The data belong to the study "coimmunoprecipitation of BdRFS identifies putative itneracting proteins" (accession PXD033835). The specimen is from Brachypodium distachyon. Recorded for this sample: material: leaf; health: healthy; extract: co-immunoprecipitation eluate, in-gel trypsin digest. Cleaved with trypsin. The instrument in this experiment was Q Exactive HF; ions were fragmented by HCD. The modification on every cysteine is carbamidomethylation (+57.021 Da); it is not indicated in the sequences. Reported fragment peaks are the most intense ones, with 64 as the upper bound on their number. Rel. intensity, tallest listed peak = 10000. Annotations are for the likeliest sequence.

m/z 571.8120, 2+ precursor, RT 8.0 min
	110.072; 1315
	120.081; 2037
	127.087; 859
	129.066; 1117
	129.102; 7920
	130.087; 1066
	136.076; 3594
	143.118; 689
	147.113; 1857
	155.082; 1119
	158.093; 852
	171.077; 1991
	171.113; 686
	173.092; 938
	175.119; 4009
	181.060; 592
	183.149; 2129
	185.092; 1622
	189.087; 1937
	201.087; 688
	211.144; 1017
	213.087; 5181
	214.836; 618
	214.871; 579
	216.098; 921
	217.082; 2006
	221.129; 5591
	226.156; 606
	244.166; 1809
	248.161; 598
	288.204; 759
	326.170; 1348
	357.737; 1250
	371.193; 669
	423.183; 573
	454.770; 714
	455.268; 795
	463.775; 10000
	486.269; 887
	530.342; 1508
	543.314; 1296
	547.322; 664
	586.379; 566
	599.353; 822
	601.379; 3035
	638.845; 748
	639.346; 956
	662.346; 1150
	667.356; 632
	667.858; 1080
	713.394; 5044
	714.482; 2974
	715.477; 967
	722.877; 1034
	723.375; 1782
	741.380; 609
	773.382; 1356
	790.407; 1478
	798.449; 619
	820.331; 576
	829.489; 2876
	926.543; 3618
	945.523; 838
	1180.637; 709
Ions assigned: 147.113 (y1), 530.342 (y4), 601.379 (y5), 357.737 (y6++), 829.489 (y7), 926.543 (y8), 463.775 (y8++), 217.082 (b2), 129.102 (y1-H2O), 130.087 (y1-NH3), 454.770 (y8-H2O++), 189.087 (a2), 326.170 (internal PDL), 455.268 (y8-H2O++ iso1)
Rank 1: TDPDLANLRK
Confidence in the match: very strong
Close rivals: none
PTMs: none; Elemental formula: C48H83N15O17; Mass error: +0.3 ppm; Intensity explained: 36%; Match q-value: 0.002; Protein's organism: Brachypodium distachyon; Order taken from the database: T1-D2, N7-R9